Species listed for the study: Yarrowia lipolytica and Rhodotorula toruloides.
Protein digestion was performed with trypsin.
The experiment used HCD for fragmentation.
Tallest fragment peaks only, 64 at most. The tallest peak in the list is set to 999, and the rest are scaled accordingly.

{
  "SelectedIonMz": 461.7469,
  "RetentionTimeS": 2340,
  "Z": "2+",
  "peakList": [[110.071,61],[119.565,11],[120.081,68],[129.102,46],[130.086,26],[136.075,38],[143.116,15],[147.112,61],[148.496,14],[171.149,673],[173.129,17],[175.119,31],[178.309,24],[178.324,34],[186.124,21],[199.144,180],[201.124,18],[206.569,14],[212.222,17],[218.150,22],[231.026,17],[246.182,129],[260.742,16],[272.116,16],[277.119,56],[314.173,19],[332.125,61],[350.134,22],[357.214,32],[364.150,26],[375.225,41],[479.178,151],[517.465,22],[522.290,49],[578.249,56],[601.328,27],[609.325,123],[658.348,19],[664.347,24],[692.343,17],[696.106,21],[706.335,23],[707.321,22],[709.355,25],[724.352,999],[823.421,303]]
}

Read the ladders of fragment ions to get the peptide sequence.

The precursor m/z of 461.7469 at charge 2+ translates to a neutral mass of 921.479 Da.

y ladder, starting at 19.018 for water plus a proton, read from the C-terminus:
y1 147.112: +128.094 = K
y2 246.182: +99.070 = V
y3 375.225: +129.043 = E
y4 522.290: +147.065 = F
y5 609.325: +87.035 = S
y6 724.352: +115.027 = D
y7 823.421: +99.069 = V
From the last y ion to the whole peptide (MH+): 99.07 = V

The b ladder begins at 1.007 (a proton) and is read from the N-terminus:
b2 199.144: +198.137 = tentatively V + V
b3 314.173: +115.029 = D

The matched peptide reads VVDSFEVK and has a calculated mass of 921.481 Da.

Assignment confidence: very strong
Peak annotations: [(147.112, "y1"), (246.182, "y2"), (375.225, "y3"), (522.290, "y4"), (609.325, "y5"), (724.352, "y6"), (823.421, "y7"), (199.144, "b2"), (314.173, "b3"), (129.102, "y1-H2O"), (130.086, "y1-NH3"), (357.214, "y3-H2O"), (706.335, "y6-H2O"), (707.321, "y6-NH3"), (171.149, "a2"), (277.119, "internal FE"), (332.125, "internal DSF-H2O"), (350.134, "internal DSF"), (364.150, "internal SFE"), (479.178, "internal DSFE"), (120.081, "immonium F")]